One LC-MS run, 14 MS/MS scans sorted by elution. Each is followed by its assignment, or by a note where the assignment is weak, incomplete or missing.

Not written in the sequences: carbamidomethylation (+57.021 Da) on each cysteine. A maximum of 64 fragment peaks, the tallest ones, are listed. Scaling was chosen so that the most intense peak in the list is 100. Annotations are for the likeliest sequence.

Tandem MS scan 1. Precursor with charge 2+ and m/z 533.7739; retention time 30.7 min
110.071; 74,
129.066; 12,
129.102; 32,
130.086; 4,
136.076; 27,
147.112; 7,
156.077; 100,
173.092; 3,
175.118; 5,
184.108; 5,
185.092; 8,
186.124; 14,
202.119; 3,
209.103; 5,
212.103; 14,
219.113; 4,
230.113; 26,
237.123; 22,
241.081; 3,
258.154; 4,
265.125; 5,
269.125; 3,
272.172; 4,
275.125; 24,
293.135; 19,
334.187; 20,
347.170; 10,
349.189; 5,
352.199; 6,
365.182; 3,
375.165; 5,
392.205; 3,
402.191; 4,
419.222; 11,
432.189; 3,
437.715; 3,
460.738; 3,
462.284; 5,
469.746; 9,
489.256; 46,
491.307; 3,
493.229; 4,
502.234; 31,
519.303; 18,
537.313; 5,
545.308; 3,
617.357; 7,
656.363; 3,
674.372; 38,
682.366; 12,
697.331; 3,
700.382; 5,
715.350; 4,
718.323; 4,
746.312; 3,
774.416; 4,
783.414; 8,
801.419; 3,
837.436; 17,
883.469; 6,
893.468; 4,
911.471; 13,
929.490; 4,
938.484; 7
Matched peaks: imm(H) (110.071), b2+ (129.066), imm(Y) (136.076), y1+ (156.077), int. AT (173.092), int. GK (186.124), a3+ (202.119), b3-H2O+ (212.103), b3+ (230.113), y2-H2O+ (275.125), y2+ (293.135), int. PVH (334.187), int. YGK (349.189), b4-H2O+ (375.165), y3+ (392.205), y7++ (419.222), b5-H2O+ (432.189), y8-H2O++ (460.738), int. KPVH (462.284), y8++ (469.746), y4+ (489.256), y5+ (617.357), y6+ (674.372), b8+ (774.416), y7+ (837.436), b9-H2O+ (893.468), b9+ (911.471), y8+ (938.484)
Possible identities:
1. GATYGKPVHH: confident, 99%
Theoretical neutral mass: 1065.5356 Da
Stretches of unproven order: G1-A2

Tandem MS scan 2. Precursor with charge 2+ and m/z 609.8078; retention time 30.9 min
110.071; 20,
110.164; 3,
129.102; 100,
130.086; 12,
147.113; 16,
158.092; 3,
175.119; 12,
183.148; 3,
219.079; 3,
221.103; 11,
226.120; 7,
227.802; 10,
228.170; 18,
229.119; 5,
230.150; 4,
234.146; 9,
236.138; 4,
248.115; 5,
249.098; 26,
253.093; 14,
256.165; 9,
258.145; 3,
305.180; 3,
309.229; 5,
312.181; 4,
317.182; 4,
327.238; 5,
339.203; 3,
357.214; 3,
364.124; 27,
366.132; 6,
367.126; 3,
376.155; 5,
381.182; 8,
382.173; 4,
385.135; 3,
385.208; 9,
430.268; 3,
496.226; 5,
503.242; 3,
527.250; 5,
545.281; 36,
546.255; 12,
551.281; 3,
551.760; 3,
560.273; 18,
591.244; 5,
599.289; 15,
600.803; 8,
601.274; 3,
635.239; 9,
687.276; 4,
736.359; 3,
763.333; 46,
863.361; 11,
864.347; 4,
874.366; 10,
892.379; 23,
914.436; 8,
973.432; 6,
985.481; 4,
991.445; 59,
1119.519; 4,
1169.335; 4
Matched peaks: imm(H) (110.071), y1-H2O+ (129.102), y1-NH3+ (130.086), y1+ (147.113), b2+ (228.170), int. VE (229.119), y2+ (234.146), y3+ (305.180), b3-H2O+ (309.229), b3+ (327.238), int. KVE-H2O (339.203), int. KVE (357.214), y7++ (382.173), y9++ (496.226), y10-NH3++ (551.760), y10++ (560.273), prec-H2O++ (600.803), y7+ (763.333), y8-H2O+ (874.366), y8+ (892.379), b8+ (914.436), y9-H2O+ (973.432), b9+ (985.481), y9+ (991.445), y10+ (1119.519)
Possible identities:
1. VKVEPSHDASK with a sodium ion in place of a proton (+21.982 Da) (unlocalised): fairly confident, 90%

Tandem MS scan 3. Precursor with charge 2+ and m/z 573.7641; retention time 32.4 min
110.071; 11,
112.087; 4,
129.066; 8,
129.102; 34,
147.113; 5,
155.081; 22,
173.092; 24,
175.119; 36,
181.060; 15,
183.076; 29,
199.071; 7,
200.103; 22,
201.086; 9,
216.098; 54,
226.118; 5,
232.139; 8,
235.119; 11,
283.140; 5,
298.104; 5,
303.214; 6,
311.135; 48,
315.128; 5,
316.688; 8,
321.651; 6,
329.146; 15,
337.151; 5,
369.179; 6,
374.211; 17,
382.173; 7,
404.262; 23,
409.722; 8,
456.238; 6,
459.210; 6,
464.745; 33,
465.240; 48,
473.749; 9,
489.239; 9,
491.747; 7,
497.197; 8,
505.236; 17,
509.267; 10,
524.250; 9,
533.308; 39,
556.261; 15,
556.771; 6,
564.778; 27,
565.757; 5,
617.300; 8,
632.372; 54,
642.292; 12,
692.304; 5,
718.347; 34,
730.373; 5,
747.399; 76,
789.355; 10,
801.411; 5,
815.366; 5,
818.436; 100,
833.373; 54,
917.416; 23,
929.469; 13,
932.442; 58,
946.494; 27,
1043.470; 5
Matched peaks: imm(H) (110.071), imm(R-NH3) (112.087), y1+ (175.119), y2+ (232.139), b5++ (321.651), y8++ (459.210), b4+ (505.236), b5+ (642.292), y7+ (789.355), y8+ (917.416)
Possible identities:
1. QTQFHGSEGR: leaning, 75%
2. none of these: doubtful, 25%

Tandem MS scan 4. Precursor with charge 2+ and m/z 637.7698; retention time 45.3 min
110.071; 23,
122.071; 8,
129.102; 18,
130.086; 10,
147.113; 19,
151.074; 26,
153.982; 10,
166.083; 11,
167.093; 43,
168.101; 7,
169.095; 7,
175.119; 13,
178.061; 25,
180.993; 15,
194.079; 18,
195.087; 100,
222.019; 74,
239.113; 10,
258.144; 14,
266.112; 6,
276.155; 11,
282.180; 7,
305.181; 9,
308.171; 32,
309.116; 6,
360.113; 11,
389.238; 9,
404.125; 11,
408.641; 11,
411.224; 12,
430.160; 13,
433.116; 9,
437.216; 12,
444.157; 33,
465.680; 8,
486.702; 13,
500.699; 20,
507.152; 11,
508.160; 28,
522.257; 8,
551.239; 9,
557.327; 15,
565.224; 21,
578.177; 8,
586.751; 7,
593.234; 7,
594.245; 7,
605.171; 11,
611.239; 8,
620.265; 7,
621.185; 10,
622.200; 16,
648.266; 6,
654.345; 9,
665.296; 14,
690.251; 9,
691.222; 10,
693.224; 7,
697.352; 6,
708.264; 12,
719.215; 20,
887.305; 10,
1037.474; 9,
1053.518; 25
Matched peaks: imm(H) (110.071), y1-H2O+ (129.102), y1-NH3+ (130.086), y1+ (147.113), a2+ (167.093), b2+ (195.087), y2-H2O+ (258.144), y2+ (276.155), int. PAL (282.180), b3+ (308.171), y3+ (389.238), int. PALE (411.224), y5+ (557.327), y6-NH3+ (654.345)
Possible identities:
1. GHLENNPALEK + an iron(III) ion in place of three protons (+52.911 Da) (site open): fairly confident, 90%

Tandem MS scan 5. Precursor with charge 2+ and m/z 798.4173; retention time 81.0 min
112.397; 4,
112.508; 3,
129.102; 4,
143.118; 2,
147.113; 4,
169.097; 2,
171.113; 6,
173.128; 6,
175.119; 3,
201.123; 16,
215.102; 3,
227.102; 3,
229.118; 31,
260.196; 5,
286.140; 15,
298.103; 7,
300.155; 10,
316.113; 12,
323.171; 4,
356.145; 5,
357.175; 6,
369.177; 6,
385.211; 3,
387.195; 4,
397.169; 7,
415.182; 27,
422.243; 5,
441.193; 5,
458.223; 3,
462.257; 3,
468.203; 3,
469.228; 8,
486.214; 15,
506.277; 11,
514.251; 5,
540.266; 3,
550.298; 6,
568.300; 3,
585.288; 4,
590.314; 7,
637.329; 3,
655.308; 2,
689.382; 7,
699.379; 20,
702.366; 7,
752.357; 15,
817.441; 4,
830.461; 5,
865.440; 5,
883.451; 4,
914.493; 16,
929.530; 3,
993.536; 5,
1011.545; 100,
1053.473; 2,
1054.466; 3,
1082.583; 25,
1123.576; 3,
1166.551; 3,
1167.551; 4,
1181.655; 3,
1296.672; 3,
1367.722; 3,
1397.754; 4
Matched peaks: y1-H2O+ (129.102), int. VA-CO (143.118), y1+ (147.113), int. AP (169.097), int. VA (171.113), a2+ (201.123), int. DV (215.102), b2+ (229.118), y2+ (260.196), int. ADV (286.140), int. EAD-H2O (298.103), b3+ (300.155), int. EAD (316.113), int. PPQ (323.171), int. ADVA (357.175), b4-H2O+ (397.169), b4+ (415.182), y4+ (462.257), y9++ (506.277), b5+ (514.251), int. PPQVQ (550.298), b6+ (585.288), y5+ (590.314), int. PPQVQS (637.329), int. PQVQSD (655.308), y6+ (689.382), y7+ (817.441), y8+ (914.493), y9-H2O+ (993.536), y9+ (1011.545), y10+ (1082.583), y11+ (1181.655), y12+ (1296.672), y13+ (1367.722)
Possible identities:
1. VEADVAPPQVQSDLK: leaning, 75%
2. none of these: doubtful, 25%

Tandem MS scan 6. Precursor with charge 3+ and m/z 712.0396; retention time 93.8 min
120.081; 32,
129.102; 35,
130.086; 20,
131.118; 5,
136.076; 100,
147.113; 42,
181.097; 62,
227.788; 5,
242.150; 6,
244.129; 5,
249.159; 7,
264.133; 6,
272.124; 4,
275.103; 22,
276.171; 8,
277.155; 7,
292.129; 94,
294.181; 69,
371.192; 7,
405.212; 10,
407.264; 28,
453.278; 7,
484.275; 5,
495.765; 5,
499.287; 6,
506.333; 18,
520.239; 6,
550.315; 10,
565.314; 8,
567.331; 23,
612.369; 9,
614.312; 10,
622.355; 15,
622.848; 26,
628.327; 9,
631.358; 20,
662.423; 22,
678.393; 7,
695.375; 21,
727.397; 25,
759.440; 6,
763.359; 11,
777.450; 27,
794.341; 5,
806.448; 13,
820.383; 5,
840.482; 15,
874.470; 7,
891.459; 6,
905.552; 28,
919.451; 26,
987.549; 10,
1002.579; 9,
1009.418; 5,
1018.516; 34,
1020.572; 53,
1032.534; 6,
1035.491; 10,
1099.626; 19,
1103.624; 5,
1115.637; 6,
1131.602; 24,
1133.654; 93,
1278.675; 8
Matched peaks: imm(Y) (136.076), b2+ (242.150), y9++ (550.315), y4+ (565.314), y5+ (678.393), y6+ (806.448), y8+ (1002.579), b9+ (1035.491), y9+ (1099.626)
Possible identities:
1. LQDNIQHADPPVQILYNR: leaning, 80%
2. none of these: doubtful, 20%

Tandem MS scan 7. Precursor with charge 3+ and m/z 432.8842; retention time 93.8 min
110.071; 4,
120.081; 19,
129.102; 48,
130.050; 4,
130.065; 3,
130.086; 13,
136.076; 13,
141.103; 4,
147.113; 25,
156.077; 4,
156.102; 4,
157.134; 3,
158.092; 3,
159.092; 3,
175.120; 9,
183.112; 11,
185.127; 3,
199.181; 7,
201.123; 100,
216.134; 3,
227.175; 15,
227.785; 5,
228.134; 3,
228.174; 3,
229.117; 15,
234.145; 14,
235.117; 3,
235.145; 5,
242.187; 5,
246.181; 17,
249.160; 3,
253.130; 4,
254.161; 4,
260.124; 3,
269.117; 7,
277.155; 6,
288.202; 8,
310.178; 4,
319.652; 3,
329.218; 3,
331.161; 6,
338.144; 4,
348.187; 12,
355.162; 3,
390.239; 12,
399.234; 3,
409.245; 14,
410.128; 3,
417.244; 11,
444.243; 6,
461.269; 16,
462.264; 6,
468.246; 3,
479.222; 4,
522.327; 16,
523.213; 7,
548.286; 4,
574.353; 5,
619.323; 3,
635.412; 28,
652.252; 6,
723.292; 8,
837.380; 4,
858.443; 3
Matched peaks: y1-H2O+ (129.102), y1-NH3+ (130.086), y1+ (147.113), y2-H2O+ (216.134), y2+ (234.145), b2+ (242.187), y3-NH3+ (331.161), y3+ (348.187), b3+ (410.128), y4-NH3+ (444.243), y4+ (461.269), b4+ (523.213), y5+ (574.353), b5+ (652.252), b6+ (723.292)
Possible identities:
1. LKDLEALLNSK + an iron(III) ion in place of three protons (+52.911 Da) (site open): fairly confident, 90%

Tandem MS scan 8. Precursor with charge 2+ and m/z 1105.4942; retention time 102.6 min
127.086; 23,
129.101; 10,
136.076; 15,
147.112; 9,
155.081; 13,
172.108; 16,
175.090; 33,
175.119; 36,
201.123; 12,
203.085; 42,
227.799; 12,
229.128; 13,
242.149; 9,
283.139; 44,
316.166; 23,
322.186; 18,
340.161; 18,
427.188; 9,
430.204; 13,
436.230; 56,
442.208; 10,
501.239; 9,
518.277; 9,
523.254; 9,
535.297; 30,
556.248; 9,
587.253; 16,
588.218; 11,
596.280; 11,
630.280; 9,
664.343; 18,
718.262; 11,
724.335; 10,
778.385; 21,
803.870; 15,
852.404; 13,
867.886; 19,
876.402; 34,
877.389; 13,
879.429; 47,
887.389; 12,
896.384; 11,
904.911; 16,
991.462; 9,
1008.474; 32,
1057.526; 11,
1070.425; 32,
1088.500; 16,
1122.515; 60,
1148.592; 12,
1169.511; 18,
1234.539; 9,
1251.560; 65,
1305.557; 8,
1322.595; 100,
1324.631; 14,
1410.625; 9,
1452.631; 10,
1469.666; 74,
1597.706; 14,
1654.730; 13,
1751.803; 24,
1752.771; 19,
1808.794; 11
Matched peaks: none
Possible identities: unknown

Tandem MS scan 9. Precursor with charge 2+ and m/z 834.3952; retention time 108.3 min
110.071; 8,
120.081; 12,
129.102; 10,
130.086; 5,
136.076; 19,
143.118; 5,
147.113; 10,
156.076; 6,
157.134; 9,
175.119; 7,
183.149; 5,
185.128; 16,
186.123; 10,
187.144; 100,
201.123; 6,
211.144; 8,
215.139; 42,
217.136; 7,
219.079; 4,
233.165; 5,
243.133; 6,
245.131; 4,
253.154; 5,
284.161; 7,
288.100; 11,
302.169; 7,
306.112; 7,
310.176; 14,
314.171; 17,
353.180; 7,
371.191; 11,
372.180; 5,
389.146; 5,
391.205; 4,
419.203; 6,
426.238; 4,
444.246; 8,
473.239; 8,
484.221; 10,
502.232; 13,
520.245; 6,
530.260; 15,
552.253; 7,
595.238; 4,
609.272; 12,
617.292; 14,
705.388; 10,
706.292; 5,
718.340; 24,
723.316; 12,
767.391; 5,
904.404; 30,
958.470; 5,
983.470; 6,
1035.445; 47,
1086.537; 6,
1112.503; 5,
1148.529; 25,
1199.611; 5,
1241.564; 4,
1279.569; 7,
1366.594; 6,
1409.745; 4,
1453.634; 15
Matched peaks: y1-H2O+ (129.102), y1-NH3+ (130.086), imm(Y) (136.076), y1+ (147.113), a2+ (187.144), int. LS (201.123), b2+ (215.139), int. MI-CO (217.136), int. SM (219.079), int. MI (245.131), b3-H2O+ (284.161), int. SSM-H2O (288.100), b3+ (302.169), int. SSM (306.112), y2+ (310.176), b4-H2O+ (371.191), y3+ (473.239), b5-H2O+ (502.232), b5+ (520.245), y4+ (530.260), y5+ (617.292), y6+ (718.340), y8+ (904.404), y9+ (1035.445), y10+ (1148.529), y11+ (1279.569), y12+ (1366.594), y13+ (1453.634)
Possible identities:
1. TLSSMIMADTSGYYK: fairly confident, 90%
Theoretical neutral mass: 1666.7582 Da
Stretches of unproven order: T1-L2, A8-D9

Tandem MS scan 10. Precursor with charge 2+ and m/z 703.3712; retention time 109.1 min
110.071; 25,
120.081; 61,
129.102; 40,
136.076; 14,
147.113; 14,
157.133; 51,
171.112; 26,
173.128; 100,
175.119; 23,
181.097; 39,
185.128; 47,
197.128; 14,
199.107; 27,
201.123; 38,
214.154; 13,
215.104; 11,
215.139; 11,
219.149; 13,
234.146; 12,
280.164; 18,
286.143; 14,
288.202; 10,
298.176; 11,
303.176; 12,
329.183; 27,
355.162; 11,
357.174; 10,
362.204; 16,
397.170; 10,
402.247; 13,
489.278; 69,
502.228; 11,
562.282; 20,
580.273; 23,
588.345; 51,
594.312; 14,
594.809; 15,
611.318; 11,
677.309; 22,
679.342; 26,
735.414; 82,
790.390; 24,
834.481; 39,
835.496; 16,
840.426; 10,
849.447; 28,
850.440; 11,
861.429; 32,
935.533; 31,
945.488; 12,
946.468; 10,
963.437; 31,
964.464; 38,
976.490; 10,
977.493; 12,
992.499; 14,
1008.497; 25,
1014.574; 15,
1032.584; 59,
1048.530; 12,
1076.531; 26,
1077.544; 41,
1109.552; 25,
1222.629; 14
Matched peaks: y1-H2O+ (129.102), y1+ (147.113), a2+ (173.128), b2+ (201.123), y2+ (234.146), int. LDG (286.143), b3+ (329.183), int. QLD (357.174), y4+ (362.204), y5+ (580.273), y11-H2O++ (594.312), y11-H2O++ 13C (594.809), y6+ (679.342), y8+ (849.447), y9-H2O+ (946.468)
Possible identities:
1. SIQLDGLVW[Dioxidation]GASK: fairly confident, 90%
Theoretical neutral mass: 1404.7249 Da
Stretches of unproven order: S1-I2, L4-D5, G6-L7, G10-A11

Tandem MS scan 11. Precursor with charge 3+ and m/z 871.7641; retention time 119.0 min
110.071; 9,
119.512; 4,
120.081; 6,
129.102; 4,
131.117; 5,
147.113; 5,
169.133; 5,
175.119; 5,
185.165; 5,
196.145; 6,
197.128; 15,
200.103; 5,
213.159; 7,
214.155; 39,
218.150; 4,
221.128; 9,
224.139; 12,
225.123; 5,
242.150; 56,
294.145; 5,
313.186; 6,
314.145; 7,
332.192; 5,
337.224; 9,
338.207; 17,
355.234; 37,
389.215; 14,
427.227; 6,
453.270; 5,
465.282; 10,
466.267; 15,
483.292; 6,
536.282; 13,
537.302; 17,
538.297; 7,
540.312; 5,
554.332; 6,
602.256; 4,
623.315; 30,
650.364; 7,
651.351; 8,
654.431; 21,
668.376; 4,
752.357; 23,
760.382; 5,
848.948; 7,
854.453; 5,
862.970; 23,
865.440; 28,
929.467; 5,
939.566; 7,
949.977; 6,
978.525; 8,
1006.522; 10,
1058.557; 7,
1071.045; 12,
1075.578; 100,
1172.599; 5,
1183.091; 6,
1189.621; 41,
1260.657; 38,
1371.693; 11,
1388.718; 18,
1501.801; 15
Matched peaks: imm(H) (110.071), imm(F) (120.081), y1+ (175.119), a2+ (221.128), b5+ (602.256), y6+ (654.431), y16++ (848.948), y9+ (939.566), y18++ (949.977), y19++ (1006.522), y20++ (1071.045), y22++ (1183.091)
Possible identities:
1. TFSHELSDFGLESTTGEVPVVAIR with a sodium ion in place of a proton (+21.982 Da) (unlocalised): tentative, 40%
2. none of these: tentative, 60%

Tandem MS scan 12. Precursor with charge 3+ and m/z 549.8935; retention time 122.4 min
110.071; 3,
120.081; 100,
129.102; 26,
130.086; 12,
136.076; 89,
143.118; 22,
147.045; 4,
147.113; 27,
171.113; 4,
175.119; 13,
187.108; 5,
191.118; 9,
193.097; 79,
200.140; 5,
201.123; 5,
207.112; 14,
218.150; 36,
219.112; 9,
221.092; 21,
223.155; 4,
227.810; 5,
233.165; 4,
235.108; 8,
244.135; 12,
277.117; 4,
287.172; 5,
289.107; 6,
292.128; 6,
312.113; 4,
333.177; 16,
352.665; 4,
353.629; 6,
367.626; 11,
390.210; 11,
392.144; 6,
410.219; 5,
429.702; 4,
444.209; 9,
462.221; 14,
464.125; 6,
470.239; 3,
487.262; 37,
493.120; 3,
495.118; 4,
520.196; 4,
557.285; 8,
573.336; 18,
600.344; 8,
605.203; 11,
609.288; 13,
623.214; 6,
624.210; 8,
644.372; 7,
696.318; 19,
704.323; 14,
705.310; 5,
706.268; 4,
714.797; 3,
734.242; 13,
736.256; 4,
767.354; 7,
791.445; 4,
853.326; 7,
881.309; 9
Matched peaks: imm(F) (120.081), y1-H2O+ (129.102), y1-NH3+ (130.086), imm(Y) (136.076), y1+ (147.113), int. AF-CO (191.118), a2+ (193.097), y2-H2O+ (200.140), y2-NH3+ (201.123), int. YA-CO (207.112), y2+ (218.150), int. AF (219.112), b2+ (221.092), int. YA (235.108), int. FE (277.117), b3+ (292.128), y3+ (333.177), int. FED (392.144), y4-H2O+ (444.209), y4+ (462.221), y5+ (609.288), y6+ (696.318), b6+ (734.242), y7+ (767.354), b7+ (881.309)
Possible identities:
1. GYAFIEFASFEDAK and an iron(III) ion in place of three protons (+52.911 Da), position not fixed by the fragments: fairly confident, 90%

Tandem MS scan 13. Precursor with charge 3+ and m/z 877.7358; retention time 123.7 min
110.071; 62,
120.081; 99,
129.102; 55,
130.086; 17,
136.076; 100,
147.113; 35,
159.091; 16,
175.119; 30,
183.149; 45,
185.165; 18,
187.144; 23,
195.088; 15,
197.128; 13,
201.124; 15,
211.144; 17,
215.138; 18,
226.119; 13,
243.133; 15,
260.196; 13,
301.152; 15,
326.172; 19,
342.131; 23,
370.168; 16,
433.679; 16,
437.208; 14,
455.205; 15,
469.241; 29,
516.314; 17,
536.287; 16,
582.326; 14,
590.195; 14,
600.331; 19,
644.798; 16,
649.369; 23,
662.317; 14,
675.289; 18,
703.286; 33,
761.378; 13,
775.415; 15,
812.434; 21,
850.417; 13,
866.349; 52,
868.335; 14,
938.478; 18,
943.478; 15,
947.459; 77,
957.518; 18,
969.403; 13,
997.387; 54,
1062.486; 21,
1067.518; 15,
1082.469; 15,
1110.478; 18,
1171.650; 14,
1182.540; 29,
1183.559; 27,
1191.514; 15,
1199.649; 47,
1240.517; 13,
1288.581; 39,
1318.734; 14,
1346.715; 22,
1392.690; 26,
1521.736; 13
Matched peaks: none
Possible identities: no reliable match

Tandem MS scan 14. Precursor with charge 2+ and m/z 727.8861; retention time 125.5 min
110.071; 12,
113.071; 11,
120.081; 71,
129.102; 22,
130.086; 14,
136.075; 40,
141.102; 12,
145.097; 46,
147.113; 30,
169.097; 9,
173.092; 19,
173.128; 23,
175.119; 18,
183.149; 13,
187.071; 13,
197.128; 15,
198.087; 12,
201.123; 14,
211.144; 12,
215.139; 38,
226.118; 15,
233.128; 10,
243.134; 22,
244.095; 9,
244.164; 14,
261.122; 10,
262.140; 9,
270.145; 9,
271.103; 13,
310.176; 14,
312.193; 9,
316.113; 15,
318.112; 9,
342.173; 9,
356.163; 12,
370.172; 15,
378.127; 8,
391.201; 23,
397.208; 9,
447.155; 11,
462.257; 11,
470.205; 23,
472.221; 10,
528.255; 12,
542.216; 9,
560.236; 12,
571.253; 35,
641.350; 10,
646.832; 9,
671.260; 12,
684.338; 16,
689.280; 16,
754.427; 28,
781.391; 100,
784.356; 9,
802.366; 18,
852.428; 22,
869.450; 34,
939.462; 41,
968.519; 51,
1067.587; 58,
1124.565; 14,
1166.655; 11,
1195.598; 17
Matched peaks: imm(Y) (136.075), y1+ (175.119), b4-H2O+ (271.103), b5-H2O+ (370.172), y3+ (528.255), y5+ (754.427), y6-NH3+ (852.428), y6+ (869.450), y7+ (968.519), y8+ (1067.587), y9+ (1166.655)
Possible identities:
1. GSGSVVVDLLYW[Trp->Kynurenin]R: fairly confident, 90%
Theoretical neutral mass: 1453.7565 Da
Stretches of unproven order: G1-S4, Y11-W12

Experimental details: Source organism: Mus musculus. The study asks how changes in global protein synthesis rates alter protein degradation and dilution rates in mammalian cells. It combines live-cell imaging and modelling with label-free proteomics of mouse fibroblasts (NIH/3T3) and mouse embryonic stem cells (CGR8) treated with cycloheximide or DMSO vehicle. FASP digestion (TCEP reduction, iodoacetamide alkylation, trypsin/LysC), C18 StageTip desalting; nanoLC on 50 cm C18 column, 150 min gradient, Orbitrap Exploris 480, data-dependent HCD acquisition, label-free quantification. Digestion protease: trypsin. Fragmentation by HCD; spectra measured on Orbitrap Exploris 480.